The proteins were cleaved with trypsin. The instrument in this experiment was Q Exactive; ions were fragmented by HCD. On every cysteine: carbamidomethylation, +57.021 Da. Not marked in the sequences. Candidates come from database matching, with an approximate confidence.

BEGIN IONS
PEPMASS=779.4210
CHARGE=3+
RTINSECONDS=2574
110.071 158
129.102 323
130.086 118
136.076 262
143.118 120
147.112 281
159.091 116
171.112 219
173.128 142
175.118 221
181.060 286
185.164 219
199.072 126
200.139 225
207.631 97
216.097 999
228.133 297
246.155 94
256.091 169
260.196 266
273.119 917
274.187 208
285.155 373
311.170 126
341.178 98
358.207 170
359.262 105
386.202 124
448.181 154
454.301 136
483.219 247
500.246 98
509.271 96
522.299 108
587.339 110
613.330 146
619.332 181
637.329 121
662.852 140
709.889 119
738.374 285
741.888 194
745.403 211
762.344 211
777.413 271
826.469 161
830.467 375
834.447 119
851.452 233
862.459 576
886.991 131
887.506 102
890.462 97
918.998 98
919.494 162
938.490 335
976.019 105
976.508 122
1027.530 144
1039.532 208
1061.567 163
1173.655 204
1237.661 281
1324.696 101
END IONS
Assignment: SQGLNIGLASASPLHM[+15.9949]QQQVLK
Probability: 99%
Chemical formula: C100H170N30O32S
Calculated monoisotopic mass: 2335.2318 Da
Mass error: +4.0 ppm
Explained intensity: 63%
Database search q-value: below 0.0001
Observed mass: 2335.241 Da
Stretches of unproven order: S1-Q2, G7-L8, S10-A11, P13-L14, M16-Q19
Interpreted peaks:
y1 +K: 147.112
y2 +L: 260.196
y3 +V: 359.262
y7: 890.462
y8 +H: 1027.530
y10 +PL: 1237.661
y10^2+: 619.332
y11 +S: 1324.696
y11^2+: 662.852
y13^2+ +SA: 741.888
y14^2+ +A: 777.413
y16^2+ +GL: 862.459
y17^2+ +I: 918.998
y18^2+ +N: 976.019
b2 +SQ: 216.097
b3 +G: 273.119
b4 +L: 386.202
b5 +N: 500.246
b6 +I: 613.330
y1-18: 129.102
y1-17: 130.086
y7-64: 826.469
y10-64^2+: 587.339
y13-64^2+: 709.889
y14-64^2+: 745.403
b2-17: 199.072
b3-17: 256.091
b5-17: 483.219
a4: 358.207
internal GL-28: 143.118
internal GL: 171.112
internal LN-28: 200.139
internal LN: 228.133
internal GLN: 285.155
imm(H): 110.071
y17^2+ isotope: 919.494